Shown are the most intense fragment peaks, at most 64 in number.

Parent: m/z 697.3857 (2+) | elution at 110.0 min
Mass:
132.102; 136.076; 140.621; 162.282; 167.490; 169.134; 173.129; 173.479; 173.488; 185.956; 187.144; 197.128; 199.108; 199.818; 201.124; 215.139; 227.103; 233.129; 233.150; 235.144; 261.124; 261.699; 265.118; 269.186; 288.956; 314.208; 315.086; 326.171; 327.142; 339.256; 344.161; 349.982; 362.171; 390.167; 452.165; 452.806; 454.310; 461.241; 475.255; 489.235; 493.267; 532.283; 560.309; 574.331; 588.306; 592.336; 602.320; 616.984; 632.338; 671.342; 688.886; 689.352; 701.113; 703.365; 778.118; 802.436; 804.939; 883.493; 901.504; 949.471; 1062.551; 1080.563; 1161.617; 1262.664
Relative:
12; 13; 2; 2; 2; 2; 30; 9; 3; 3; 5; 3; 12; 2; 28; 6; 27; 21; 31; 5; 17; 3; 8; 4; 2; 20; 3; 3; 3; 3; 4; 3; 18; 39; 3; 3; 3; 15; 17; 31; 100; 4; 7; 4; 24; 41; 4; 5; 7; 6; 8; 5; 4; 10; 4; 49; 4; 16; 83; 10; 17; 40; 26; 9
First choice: SLLPEYVVPYTI
Match confidence: 99%
Competing matches: none in contention
Modifications: none
Chemical formula: C68H104N12O19
Precursor mass error: +2.0 ppm
Matched intensity: 85%
Bonds covered: 7 of 11
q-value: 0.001
Protein match: Sister chromatid cohesion protein PDS5 homolog B (PDS5B, Q9NTI5)
Position in protein: 985-996
Observed mass: 1392.757 Da
Residues whose order the peaks leave open: S1-L2, P4-Y6, P9-Y10
Fragment assignments:
ion	m/z
y1 +I	132.102
y2 +T	233.150
y4 +PY	493.267
y5 +V	592.336
y9	1080.563
b2 +SL	201.124
b3 +L	314.208
b6 +PEY	703.365
b7 +V	802.436
b8 +V	901.504
b10 +PY	1161.617
b11 +T	1262.664
y2-H2O	215.139
y4-H2O	475.255
y9-H2O	1062.551
b8-H2O	883.493
a2	173.129
int(VP-CO)	169.134
int(VP)	197.128
int(PE-CO)	199.108
int(PE)	227.103
int(PY-CO)	233.129
int(PY)	261.124
int(YT)	265.118
int(PYT-H2O)	344.161
int(PYT)	362.171
int(PEY)	390.167
int(VPYT)	461.241
int(PEYV)	489.235
int(PEYVV)	588.306
imm. Y	136.076

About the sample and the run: organism=Homo sapiens. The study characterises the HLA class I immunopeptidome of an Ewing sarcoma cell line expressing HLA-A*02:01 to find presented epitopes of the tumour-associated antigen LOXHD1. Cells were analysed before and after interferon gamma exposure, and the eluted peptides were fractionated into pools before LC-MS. The sample: run type: fraction series; strain: SK-N-MC expressing HLA-A*02:01; material: cells; health: Ewing sarcoma; treatment: untreated; extract: HLA class I peptides (bb7.2 immunoprecipitation); fraction: 10. Sample preparation did not include digestion with a protease. Data acquired on Orbitrap Fusion.